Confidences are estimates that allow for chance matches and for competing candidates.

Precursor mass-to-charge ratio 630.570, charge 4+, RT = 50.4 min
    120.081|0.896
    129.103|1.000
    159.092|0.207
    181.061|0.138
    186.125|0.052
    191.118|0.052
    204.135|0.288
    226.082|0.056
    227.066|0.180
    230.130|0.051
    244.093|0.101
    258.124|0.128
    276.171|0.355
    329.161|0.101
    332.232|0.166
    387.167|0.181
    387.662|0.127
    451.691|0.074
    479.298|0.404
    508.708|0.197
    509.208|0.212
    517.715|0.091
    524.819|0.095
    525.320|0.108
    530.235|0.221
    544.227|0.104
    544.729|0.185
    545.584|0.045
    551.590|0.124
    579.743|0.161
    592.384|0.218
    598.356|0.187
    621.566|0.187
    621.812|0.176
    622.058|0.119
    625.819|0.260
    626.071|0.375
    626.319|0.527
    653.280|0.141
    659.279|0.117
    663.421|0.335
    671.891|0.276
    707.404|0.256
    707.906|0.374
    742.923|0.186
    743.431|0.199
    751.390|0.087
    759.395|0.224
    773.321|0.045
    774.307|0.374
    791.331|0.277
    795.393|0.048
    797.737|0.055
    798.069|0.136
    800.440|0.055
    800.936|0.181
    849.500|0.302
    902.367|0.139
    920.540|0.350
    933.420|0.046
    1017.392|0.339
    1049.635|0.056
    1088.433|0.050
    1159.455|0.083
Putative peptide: QDFREDQDAAFFKAWAIFKGK via the M+1 peak
ID confidence: 90%
Lower-ranked matches: none found
Monoisotopic mass: 2517.2441 Da | Explained intensity: 88% | Observed mass: 2518.251 Da (M+1 peak) | Residues whose order the peaks leave open: Q1-D2, F3-D6, G20-K21
What each peak is:
  120.081 imm(F)
  129.103 y1-H2O
  159.092 imm(W)
  186.125 y2-H2O
  204.135 y2
  226.082 b2-H2O
  227.066 b2-NH3
  230.130 internal AW-CO
  244.093 b2
  258.124 internal AW
  276.171 internal FK
  329.161 internal AWA
  332.232 y3
  387.167 b6-H2O^2
  387.662 b6-NH3^2
  451.691 b7-NH3^2
  479.298 y4
  508.708 b8-H2O^2
  509.208 b8-NH3^2
  517.715 b8^2
  524.819 y9^2
  525.320 y9^2 iso1
  530.235 b4-NH3
  544.227 b9-H2O^2
  544.729 b9-H2O^2 iso1
  579.743 b10-H2O^2
  592.384 y5
  598.356 y10^2
  625.819 parent-H2O^4
  626.071 parent-NH3^4
  626.319 parent-NH3^4 iso1
  653.280 b11-H2O^2
  659.279 b5-NH3
  663.421 y6
  671.891 y11^2
  707.404 y12^2
  707.906 y12^2 iso1
  742.923 y13^2
  743.431 y13^2 iso1
  773.321 b6-H2O
  774.307 b6-NH3
  791.331 b6
  800.440 y14^2
  800.936 y14^2 iso1
  849.500 y7
  902.367 b7-NH3
  920.540 y8
  1017.392 b8-NH3
  1088.433 b9-NH3
  1159.455 b10-NH3

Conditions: The sample was sourced from Homo sapiens. The digestion used trypsin. Precursor fragmentation: HCD.